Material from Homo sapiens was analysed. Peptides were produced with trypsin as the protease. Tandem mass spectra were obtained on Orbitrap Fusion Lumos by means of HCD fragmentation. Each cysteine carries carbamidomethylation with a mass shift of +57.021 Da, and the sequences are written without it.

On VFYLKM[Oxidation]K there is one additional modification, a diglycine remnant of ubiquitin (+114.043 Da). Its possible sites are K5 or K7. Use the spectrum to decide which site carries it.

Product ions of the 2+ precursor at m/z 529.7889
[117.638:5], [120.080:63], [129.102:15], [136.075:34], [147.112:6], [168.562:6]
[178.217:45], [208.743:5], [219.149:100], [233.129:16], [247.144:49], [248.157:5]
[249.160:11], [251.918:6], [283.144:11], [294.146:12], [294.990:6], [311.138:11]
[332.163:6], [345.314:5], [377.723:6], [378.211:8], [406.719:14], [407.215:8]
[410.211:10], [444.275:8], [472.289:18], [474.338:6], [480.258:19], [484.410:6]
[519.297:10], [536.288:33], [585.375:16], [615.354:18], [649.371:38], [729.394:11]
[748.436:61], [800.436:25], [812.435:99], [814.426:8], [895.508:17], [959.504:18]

Site assignment: K5 (VFYLK[GG]M[Oxidation]K). Checked against y1 at 147.112 and y2 at 294.146: K5 fits, no fit for K7.

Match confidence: 0.99
Identified fragments: 120.08 imm. F, 129.10 y1-H2O, 136.08 imm. Y, 147.11 y1, 219.15 a2, 247.14 b2, 283.14 internal FY-CO, 294.15 y2, 311.14 internal FY, 406.72 y5^2+, 410.21 b3, 472.29 y3-CH4SO, 480.26 y6^2+, 519.30 internal YLK[GG], 536.29 y3, 585.38 y4-CH4SO, 649.37 y4, 748.44 y5-CH4SO, 812.44 y5, 895.51 y6-CH4SO, 959.50 y6